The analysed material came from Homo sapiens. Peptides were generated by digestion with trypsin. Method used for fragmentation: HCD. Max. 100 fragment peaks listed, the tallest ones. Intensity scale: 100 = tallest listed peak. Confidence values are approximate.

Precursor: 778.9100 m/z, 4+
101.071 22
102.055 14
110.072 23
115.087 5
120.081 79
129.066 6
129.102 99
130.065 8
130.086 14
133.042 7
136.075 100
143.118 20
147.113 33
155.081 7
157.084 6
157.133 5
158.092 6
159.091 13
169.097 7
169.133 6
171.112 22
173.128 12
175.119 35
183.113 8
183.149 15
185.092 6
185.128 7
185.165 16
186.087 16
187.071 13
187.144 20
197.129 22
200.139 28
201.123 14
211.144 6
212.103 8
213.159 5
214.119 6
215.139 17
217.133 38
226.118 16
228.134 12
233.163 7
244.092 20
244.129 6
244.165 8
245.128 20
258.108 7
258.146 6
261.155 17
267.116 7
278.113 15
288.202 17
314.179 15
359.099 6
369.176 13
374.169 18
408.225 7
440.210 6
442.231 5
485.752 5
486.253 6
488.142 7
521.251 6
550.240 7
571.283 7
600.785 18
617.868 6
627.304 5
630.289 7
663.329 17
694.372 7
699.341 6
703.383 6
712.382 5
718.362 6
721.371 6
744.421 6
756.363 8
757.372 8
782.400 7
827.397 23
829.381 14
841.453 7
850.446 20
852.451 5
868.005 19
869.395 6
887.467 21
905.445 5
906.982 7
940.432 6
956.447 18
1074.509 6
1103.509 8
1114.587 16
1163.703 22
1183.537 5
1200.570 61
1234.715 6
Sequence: AKNPTDKPVIGISTYNIVPFEAGQYFNK picked at isotope +1
How sure: highly likely
Alternatives: nothing close
Modifications: none
Explained intensity: 48%
Protein match: Cytochrome c oxidase assembly protein COX11, mitochondrial (COX11, Q9Y6N1)
Position in protein: 187-214
Stretches of unproven order: A1-K2, P4-D6, K7-P8, V9-I12, S13-N16
Labelled peaks: Q immonium (101.071); E immonium (102.055); F immonium (120.081); y1-H2O (129.102); y1-NH3 (130.086); Y immonium (136.075); y1 (147.113); b2-NH3 (183.113); b2 (200.139); y2-NH3 (244.129); internal EAG (258.108); y2 (261.155); b3 (314.179); internal PFE (374.169); y3 (408.225); internal PTDK (442.231); y4 (571.283); y10++ (600.785); b12++ (617.868); b6 (627.304); internal PFEAGQ (630.289); y5 (699.341); b14-NH3++ (703.383); y6 (756.363); y6 13C (757.372); y7 (827.397); b16-H2O++ (841.453); b16++ (850.446); b8 (852.451); b17++ (906.982); y8 (956.447); y9 (1103.509); y10-NH3 (1183.537); y10 (1200.570); b12 (1234.715)